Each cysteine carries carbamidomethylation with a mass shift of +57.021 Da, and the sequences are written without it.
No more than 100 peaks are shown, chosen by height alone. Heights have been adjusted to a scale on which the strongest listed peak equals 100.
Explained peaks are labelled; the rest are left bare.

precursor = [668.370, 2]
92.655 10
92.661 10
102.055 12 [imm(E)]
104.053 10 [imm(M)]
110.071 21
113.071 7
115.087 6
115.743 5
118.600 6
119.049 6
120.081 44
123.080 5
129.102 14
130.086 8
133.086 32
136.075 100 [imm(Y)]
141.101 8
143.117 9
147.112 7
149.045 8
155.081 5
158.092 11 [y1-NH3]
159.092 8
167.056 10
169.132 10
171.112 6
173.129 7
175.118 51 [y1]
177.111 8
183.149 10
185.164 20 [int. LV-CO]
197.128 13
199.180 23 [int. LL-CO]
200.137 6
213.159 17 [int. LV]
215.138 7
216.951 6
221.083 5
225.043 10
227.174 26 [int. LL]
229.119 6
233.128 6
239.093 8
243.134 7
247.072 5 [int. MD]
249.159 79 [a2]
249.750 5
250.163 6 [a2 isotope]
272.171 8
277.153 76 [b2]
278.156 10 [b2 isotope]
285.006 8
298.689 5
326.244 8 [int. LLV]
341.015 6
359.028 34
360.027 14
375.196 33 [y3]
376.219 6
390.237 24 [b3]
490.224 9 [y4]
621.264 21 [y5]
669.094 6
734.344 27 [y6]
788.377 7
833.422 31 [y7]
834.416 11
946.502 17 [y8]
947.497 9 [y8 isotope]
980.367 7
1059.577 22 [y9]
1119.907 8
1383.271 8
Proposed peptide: YLLLVLMDAER, 0.99
PTMs: none
Theoretical neutral mass: 1334.7268 Da
Intensity explained: 58%
Cleavages seen: 8 of 10
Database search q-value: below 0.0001
Order not fixed by the main ion series: Y1-L2, A9-E10

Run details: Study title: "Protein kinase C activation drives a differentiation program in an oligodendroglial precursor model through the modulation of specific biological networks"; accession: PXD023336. In terms of species, the sample is from Homo sapiens. The sample: strain: MO3.13 oligodendroglial cell line; material: cells; treatment: untreated control; medium: DMEM high glucose with 10% FBS. The proteins were cleaved with trypsin. Setup: Q Exactive, HCD.